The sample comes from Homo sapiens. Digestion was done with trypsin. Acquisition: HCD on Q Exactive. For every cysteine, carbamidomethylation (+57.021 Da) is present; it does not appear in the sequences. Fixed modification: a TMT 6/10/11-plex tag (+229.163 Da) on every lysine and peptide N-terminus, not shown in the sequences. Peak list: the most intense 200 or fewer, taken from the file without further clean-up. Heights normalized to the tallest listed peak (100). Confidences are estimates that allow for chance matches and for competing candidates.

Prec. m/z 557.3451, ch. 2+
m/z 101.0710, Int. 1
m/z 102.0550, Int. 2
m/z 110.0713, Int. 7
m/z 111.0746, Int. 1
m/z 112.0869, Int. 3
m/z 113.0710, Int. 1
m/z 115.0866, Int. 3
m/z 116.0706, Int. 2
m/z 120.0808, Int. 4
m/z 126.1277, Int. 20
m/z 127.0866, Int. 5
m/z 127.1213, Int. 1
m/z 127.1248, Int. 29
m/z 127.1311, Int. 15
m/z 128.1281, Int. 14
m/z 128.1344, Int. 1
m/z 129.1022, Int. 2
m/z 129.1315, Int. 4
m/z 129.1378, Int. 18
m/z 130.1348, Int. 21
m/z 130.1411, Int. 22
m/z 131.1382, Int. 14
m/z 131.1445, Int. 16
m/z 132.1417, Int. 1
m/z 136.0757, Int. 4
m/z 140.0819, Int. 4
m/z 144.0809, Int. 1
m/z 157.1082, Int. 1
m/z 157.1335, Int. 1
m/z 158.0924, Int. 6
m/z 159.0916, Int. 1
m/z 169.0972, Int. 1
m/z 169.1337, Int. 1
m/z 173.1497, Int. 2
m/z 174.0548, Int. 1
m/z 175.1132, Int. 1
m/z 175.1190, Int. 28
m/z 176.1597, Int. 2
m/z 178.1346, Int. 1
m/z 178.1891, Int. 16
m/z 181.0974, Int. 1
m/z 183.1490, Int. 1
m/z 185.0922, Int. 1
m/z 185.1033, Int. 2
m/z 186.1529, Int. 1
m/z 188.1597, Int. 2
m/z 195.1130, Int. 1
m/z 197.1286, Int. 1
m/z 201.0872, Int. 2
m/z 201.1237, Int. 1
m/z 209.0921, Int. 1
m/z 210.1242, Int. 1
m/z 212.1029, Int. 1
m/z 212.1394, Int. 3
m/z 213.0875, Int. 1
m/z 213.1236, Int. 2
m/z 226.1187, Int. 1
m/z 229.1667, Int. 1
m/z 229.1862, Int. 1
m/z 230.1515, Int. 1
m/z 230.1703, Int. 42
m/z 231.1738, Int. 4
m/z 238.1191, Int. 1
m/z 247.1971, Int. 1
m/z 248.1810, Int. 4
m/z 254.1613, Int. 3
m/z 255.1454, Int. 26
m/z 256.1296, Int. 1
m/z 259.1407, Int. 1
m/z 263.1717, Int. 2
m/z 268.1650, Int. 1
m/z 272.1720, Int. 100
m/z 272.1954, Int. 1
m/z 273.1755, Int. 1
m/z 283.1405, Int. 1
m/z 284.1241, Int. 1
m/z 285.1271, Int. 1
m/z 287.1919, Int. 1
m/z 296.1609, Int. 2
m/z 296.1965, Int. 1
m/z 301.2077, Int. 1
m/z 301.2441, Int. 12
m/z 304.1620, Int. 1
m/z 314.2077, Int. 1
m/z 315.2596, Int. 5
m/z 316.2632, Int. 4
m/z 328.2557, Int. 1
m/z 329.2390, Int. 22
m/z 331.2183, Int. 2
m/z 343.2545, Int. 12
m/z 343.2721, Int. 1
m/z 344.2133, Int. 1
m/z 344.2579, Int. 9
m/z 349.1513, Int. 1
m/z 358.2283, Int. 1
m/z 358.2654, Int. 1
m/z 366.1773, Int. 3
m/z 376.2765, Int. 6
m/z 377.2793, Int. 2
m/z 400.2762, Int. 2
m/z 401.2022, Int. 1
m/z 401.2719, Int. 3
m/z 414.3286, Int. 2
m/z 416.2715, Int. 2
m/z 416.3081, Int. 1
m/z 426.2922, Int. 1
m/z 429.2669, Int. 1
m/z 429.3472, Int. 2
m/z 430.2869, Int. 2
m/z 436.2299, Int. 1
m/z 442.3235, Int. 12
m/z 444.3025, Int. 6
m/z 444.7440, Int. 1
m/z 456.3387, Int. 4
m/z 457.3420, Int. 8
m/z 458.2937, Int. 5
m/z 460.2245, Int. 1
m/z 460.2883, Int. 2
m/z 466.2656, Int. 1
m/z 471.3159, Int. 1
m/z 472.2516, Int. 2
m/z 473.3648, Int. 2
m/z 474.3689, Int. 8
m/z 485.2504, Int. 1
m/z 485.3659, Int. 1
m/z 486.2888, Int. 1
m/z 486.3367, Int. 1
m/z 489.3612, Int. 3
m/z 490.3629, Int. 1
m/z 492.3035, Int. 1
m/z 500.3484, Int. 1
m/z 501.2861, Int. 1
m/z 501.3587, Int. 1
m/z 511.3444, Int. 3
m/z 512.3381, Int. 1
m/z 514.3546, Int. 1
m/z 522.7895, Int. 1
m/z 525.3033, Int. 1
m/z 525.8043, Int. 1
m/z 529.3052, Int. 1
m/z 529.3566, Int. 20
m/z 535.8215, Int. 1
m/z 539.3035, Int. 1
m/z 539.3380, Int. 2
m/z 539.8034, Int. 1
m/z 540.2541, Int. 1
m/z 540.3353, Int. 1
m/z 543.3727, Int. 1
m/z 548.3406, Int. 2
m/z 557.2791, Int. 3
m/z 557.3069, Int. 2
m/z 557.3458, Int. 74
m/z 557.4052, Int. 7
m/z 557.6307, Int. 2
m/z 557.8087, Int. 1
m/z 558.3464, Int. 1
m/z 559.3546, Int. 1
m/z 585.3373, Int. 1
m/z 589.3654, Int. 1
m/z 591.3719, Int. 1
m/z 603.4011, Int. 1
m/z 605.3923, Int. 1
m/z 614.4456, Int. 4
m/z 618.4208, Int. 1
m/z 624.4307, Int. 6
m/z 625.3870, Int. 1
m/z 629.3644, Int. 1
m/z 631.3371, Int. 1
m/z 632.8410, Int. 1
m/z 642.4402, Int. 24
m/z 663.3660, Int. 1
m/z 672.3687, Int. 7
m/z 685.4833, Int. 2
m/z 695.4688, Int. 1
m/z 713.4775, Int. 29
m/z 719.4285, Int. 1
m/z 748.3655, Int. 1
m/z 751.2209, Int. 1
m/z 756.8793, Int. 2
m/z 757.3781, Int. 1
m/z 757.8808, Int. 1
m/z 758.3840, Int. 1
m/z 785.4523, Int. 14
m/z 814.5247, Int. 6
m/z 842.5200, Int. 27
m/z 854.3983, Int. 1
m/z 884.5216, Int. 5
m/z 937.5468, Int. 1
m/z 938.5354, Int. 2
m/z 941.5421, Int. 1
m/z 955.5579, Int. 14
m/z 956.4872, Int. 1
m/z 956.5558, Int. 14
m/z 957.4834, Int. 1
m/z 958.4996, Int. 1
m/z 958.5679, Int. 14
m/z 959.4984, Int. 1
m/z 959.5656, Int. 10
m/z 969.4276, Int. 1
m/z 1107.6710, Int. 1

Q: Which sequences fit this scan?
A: VISLAEPR, 0.99

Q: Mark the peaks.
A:
- y1, 175.1190
- y2, 272.1720
- y4, 472.2516
- y5, 585.3373
- y6, 672.3687
- y7, 785.4523
- b1, 329.2390
- b2, 442.3235
- b3, 529.3566
- b4, 642.4402
- b5, 713.4775
- b6, 842.5200
- y1-H2O, 157.1082
- y1-NH3, 158.0924
- y2-H2O, 254.1613
- y2-NH3, 255.1454
- b3-H2O, 511.3444
- b4-H2O, 624.4307
- b5-H2O, 695.4688
- a1, 301.2441
- a2, 414.3286
- a3, 501.3587
- a4, 614.4456
- a5, 685.4833
- a6, 814.5247
- precursor-H2O^2, 548.3406
- precursor^2, 557.3458
- int AE, 201.0872
- int IS, 201.1237
- int ISL-H2O, 296.1965
- int ISL, 314.2077
- int SLAE, 401.2022
- imm. E, 102.0550
- imm. R-NH3, 112.0869
- tag ion, 230.1703
- tag reporter, 126.1277
- tag reporter, 127.1213
- tag reporter, 127.1248
- tag reporter, 127.1311
- tag reporter, 128.1281
- tag reporter, 128.1344
- tag reporter, 129.1315
- tag reporter, 129.1378
- tag reporter, 130.1348
- tag reporter, 130.1411
- tag reporter, 131.1382
- tag reporter, 131.1445
- tag reporter M+1, 132.1417
- tag ion M+1, 231.1738
- y2 M+1, 273.1755